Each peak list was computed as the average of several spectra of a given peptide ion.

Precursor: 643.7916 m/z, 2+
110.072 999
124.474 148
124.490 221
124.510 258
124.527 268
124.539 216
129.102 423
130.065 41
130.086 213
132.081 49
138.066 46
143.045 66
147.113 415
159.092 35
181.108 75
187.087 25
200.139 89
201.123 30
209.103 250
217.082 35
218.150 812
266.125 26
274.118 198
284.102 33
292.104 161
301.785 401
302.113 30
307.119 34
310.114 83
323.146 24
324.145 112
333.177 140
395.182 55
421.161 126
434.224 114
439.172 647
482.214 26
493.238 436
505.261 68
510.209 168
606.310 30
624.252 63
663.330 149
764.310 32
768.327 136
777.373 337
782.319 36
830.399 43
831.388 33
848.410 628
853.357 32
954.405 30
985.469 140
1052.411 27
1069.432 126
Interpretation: DWHANGTATDAK
How sure: 99%
Matched intensity: 77%
Backbone bonds with an ion: 10 of 11
From protein: Leu/Ile/Val-binding protein (livJ, P0AD96)
Position in protein: 356-367
Taxon: Escherichia coli
Stretches of unproven order: D1-W2
Assignments: H immonium 110.072, y2 218.150, b3 439.172, y9 848.410, y10 2+ 493.238, y1-H2O 129.102, y1 147.113, y8 777.373, int(HA) 209.103, y1-NH3 130.086, a2 274.118, b4 510.209, y7 663.330, y3 333.177, y10 985.469, b10 1069.432, b3-H2O 421.161, y4 434.224, int(WH) 324.145, y2-H2O 200.139, int(HA-CO) 181.108, y5 505.261, b5 624.252, int(WHA) 395.182, y9-H2O 830.399, b7 782.319, int(TD) 217.082, W immonium 159.092, y9-NH3 831.388, b2-H2O 284.102, b7-H2O 764.310, b8 853.357, y2-NH3 201.123, y6 606.310, b9 954.405, b2 302.113, b10-NH3 1052.411, a4 482.214, int(HAN) 323.146

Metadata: The origin of the sample is Escherichia coli. Fragment ions were generated by HCD.